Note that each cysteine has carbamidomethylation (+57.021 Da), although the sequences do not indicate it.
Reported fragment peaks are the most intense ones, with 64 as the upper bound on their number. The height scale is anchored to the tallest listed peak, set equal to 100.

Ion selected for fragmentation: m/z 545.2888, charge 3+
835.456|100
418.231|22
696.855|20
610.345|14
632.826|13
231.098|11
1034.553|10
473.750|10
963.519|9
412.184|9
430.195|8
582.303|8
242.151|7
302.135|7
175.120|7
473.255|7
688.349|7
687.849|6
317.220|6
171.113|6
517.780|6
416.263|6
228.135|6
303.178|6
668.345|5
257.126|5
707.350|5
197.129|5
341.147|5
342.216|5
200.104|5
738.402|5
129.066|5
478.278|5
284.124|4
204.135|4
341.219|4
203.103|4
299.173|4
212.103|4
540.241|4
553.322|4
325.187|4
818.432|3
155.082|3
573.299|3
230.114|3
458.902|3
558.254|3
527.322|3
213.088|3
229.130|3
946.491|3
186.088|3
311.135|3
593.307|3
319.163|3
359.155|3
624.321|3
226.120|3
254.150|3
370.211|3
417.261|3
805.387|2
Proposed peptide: GALGATEAQPQGHLQR (confidence 0.99)
Molecular formula: C68H112N24O23
Calculated monoisotopic mass: 1632.8332 Da
Backbone bonds with an ion: 14 of 15
Taxon: Homo sapiens
Neutral mass: 1632.845 Da
Order taken from the database: G1-A2
Ion assignments:
- 175.12: y1 +R
- 303.18: y2 +Q
- 416.26: y3 +L
- 553.32: y4 +H
- 610.35: y5 +G
- 738.40: y6 +Q
- 835.46: y7 +P
- 418.23: y7++
- 963.52: y8 +Q
- 1034.55: y9 +A
- 517.78: y9++
- 582.30: y10++ +E
- 632.83: y11++ +T
- 668.35: y12++ +A
- 696.86: y13++ +G
- 129.07: b2 +GA
- 242.15: b3 +L
- 299.17: b4 +G
- 370.21: b5 +A
- 818.43: y7-NH3
- 946.49: y8-NH3
- 473.75: y8-NH3++
- 573.30: y10-H2O++
- 687.85: y13-H2O++
- 342.22: a5
- 171.11: int. LG
- 186.09: int. QG
- 200.10: int. AQ
- 203.10: int. TE-CO
- 212.10: int. GAT-H2O
- 213.09: int. TE-H2O
- 226.12: int. QP
- 230.11: int. GAT
- 231.10: int. TE
- 284.12: int. ATE-H2O
- 302.14: int. ATE
- 359.16: int. GATE
- 430.20: int. TEAQ
- 688.35: y13-H2O++ iso1

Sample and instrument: In terms of species, the sample is from Homo sapiens. MS2 fragmentation method: HCD.